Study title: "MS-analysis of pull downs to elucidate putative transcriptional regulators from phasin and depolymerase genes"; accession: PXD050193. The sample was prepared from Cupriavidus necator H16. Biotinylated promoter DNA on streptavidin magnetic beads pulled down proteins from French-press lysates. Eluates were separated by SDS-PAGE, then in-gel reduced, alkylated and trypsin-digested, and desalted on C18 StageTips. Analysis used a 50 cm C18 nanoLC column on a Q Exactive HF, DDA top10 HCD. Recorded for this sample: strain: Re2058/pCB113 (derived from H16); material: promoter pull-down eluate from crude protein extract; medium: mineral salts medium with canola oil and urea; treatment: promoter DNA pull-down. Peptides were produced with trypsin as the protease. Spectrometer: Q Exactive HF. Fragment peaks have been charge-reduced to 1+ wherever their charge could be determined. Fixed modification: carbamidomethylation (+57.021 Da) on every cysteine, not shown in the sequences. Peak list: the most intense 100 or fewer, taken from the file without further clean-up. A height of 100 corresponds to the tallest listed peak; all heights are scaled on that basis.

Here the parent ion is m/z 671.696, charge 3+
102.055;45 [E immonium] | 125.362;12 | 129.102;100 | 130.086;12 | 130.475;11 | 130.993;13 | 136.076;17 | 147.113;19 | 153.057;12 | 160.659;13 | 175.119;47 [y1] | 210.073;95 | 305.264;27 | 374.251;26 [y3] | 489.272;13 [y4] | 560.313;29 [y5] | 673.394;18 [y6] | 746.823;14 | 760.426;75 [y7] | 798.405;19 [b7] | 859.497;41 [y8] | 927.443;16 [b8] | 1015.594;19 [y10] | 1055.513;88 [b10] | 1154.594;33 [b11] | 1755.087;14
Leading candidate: RLDLEGNEAGVVSLADAKR 0.99
Formula: C84H145N27O30
Intensity explained: 57%
From protein: Activator of osmoprotectant transporter (H16_B0976, Q0K2K7)
Protein positions: 124-142
Measured neutral mass: 2012.066 Da
Stretches of unproven order: R1-N7, A17-K18